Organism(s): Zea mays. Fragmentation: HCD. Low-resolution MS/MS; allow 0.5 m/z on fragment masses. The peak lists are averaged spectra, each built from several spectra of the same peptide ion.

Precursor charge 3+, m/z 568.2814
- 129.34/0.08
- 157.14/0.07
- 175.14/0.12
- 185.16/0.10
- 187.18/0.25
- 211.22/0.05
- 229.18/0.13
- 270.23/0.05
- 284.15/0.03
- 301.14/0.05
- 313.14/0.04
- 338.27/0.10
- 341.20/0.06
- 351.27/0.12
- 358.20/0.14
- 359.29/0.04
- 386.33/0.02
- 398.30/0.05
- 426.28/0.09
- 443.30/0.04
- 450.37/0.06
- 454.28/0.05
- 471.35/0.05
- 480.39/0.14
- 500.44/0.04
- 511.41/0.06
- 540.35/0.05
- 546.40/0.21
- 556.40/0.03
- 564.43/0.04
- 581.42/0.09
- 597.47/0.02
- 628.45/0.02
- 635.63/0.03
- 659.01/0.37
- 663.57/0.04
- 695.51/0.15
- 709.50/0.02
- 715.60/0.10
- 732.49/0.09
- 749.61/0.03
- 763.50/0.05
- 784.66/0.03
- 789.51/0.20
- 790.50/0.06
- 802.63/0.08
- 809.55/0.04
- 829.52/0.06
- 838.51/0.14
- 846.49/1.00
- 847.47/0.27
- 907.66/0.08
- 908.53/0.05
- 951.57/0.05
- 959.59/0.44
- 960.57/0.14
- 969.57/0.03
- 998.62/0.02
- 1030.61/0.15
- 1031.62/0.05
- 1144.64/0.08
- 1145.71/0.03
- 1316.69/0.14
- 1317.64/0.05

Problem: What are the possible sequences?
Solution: {"VSSIGDNALGGWHAYR": "high"}

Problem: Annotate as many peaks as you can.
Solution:
y1 175.14
y2 338.27
y4 546.40
y5 732.49
y6 789.51
y7 846.49
y8 959.59
y8(2+) 480.39
y9 1030.61
y10 1144.64
y12 1316.69
y12(2+) 659.01
y13(2+) 715.60
y15(2+) 802.63
b2 187.18
y1-H2O 157.14
b5-H2O 426.28
y6+i 790.50
y7+i 847.47
y8+i 960.57
y9+i 1031.62
y10+i 1145.71
y12+i 1317.64

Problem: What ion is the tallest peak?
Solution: The signal at m/z 846.49 corresponds to y7, namely the last 7 residues (GGWHAYR), charge 1+.

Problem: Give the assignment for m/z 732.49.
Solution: It is y5 at m/z 732.49: the last 5 residues (WHAYR), charge 1+.

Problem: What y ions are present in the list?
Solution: y1, y2, y4, y5, y6, y7, y8, y9, y10, y12, y13 and y15.